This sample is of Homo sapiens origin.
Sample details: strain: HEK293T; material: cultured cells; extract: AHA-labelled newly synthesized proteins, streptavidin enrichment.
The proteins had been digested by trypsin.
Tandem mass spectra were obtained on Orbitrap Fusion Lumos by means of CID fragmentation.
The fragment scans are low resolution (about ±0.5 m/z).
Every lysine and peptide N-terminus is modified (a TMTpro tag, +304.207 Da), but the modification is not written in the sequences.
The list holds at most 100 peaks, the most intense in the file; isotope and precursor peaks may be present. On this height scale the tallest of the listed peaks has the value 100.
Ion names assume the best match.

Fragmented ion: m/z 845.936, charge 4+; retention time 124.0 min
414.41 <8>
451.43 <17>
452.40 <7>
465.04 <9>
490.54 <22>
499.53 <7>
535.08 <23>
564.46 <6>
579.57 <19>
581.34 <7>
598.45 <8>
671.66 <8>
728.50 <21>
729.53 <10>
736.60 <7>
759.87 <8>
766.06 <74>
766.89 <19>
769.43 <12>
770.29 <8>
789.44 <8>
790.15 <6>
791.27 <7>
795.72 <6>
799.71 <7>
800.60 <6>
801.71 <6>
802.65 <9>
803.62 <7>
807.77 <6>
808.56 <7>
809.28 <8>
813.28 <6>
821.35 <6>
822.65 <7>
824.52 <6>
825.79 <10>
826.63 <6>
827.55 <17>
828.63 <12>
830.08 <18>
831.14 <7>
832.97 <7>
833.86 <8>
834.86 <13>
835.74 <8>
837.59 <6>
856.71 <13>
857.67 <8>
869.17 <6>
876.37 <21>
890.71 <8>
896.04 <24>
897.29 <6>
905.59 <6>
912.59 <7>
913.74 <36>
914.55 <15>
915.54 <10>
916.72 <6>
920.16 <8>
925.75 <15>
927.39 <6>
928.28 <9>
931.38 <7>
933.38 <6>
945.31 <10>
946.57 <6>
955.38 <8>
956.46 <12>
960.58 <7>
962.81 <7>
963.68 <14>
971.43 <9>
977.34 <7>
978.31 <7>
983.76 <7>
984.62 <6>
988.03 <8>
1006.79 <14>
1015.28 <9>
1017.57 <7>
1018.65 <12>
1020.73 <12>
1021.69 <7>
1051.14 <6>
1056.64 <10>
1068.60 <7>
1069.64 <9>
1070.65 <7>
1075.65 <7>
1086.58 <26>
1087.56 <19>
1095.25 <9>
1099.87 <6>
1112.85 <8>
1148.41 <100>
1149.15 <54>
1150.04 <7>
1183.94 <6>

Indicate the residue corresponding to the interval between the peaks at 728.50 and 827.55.
A residue mass of 99.07, that of valine (V), matches the observed gap of 99.05.

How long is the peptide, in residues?
27 residues long.

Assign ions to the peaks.
579.57  y10^2
913.74  y16^2
1006.79  y18^2 +SV
1148.41  y20^2 +PW
766.06  y20^3
581.34  b2 +EF
728.50  b3 +F
827.55  b4 +V
1086.58  b7 +TSA
956.46  b14^2
1020.73  b15^2 or y9
729.53  b3+i
1087.56  b7+i

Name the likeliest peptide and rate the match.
{"EFFVTSAPWSVIDQQAIHPELNGATYR": 0.99}

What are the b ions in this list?
b2, b3, b4, b7 and b14.